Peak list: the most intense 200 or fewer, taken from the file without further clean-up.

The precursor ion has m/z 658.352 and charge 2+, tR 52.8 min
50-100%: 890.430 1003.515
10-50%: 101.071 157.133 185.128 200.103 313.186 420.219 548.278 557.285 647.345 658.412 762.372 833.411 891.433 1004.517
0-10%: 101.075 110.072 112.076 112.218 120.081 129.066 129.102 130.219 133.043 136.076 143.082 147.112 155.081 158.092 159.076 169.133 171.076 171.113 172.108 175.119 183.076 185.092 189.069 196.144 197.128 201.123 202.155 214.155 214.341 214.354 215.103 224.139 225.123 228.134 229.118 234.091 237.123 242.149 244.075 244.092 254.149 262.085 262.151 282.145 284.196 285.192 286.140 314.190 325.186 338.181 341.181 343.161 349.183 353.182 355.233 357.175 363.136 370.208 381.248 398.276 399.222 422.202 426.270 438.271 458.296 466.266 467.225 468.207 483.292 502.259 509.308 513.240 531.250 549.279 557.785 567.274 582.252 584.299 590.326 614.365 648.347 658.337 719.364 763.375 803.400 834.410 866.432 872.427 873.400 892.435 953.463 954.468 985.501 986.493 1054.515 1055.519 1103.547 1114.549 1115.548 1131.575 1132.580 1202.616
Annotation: 101.071: immonium Q | 129.066: internal-GA | 157.133: a2 | 158.092: y1-NH3 | 159.076: internal-AS | 171.113: internal-LG | 172.108: internal-AQ-CO | 175.119: y1 | 185.128: b2 | 200.103: internal-AQ | 214.155: internal-QL-CO | 215.103: internal-DV | 228.134: internal-VQ | 242.149: internal-QL | 244.092: internal-GAD | 262.151: y2 | 285.192: a3 | 286.140: internal-ADV | 313.186: b3 | 314.190: b3+i | 343.161: internal-DVQ | 349.183: y3 | 357.175: internal-LGAD | 370.208: internal-AQLG | 398.276: a4 | 420.219: y4 | 426.270: b4 | 466.266: b5-NH3 | 483.292: b5 | 502.259: y10²⁺ | 531.250: y5-NH3 | 548.278: y5 | 549.279: y5+i | 557.285: y11-H2O²⁺ | 557.785: y11-H2O²⁺+i | 647.345: y6 | 648.347: y6+i | 762.372: y7 | 763.375: y7+i | 833.411: y8 | 834.410: y8+i | 872.427: y9-H2O | 873.400: y9-NH3 | 890.430: y9 | 891.433: y9+i | 892.435: y9+2i | 985.501: y10-H2O | 986.493: y10-NH3 | 1003.515: y10 | 1004.517: y10+i | 1114.549: y11-NH3 | 1115.548: y11-NH3+i | 1131.575: y11 | 1132.580: y11+i | 1202.616: y12
Top hit: LAQLGADVQASSR (0.99)
Mods: none | Chemical formula: C54H94N18O20 | Calculated monoisotopic mass: 1314.6892 Da | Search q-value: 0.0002 | Observed mass: 1314.689 Da | Residues whose order the peaks leave open: none

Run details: Proteins were digested with trypsin. Instrument = Q Exactive HF.